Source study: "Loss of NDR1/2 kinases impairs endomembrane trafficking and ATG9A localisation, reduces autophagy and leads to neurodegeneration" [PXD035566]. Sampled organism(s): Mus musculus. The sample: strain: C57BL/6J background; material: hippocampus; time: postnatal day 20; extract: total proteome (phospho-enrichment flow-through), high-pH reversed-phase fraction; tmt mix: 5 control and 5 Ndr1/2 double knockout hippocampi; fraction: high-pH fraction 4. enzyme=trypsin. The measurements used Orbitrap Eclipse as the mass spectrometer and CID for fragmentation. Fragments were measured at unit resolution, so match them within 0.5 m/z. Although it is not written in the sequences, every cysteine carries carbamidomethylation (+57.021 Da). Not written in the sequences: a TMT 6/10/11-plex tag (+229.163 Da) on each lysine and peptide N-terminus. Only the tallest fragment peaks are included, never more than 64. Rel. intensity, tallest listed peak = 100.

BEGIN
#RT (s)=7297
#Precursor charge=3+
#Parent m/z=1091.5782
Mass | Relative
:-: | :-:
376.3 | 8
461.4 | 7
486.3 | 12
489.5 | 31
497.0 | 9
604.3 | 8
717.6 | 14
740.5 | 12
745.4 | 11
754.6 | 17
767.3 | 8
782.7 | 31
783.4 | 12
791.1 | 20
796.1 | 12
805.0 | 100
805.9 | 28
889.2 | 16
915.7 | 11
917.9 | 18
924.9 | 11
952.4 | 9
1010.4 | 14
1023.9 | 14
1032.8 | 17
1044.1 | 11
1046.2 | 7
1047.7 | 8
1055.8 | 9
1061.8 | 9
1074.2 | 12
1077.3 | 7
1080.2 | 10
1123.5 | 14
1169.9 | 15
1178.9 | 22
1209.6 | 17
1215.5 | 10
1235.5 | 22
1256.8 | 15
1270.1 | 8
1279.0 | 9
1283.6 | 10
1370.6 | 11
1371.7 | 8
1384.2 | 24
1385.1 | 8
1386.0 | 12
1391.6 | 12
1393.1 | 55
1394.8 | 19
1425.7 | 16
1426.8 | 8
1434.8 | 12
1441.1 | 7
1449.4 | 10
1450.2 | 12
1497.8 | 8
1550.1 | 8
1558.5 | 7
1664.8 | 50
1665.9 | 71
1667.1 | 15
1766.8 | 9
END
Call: QQPALATALCSHTPAASEYELSLDLK [0.99]
Mods: only the fixed ones; Calculated monoisotopic mass: 3271.7164 Da; Precursor mass error: -1.1 ppm; Share of listed intensity explained: 52%; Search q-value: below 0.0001; Protein's organism: Mus musculus
Matched peaks: y_1 (376.3) | b_2 (486.3) | y_2 (489.5) | y_3 (604.3) | y_17³⁺ or y_4 (717.6) | b_12²⁺ (754.6) | b_5 (767.3) | b_13-H2O²⁺ (796.1) | b_13²⁺ (805.0) | b_15²⁺ (889.2) | b_16-H2O²⁺ (915.7) | b_16²⁺ (924.9) | y_15²⁺ (952.4) | b_8 (1010.4) | b_18²⁺ (1032.8) | b_9 (1123.5) | b_20²⁺ (1178.9) | y_8 (1209.6) | b_21²⁺ (1235.5) | b_22²⁺ (1279.0) | b_10 (1283.6) | b_11 (1370.6) | b_11 M+1 (1371.7) | b_24²⁺ (1393.1) | y_10 (1425.7) | y_10 M+1 (1426.8) | b_25²⁺ or y_25-H2O²⁺ (1449.4) | y_13 (1664.8)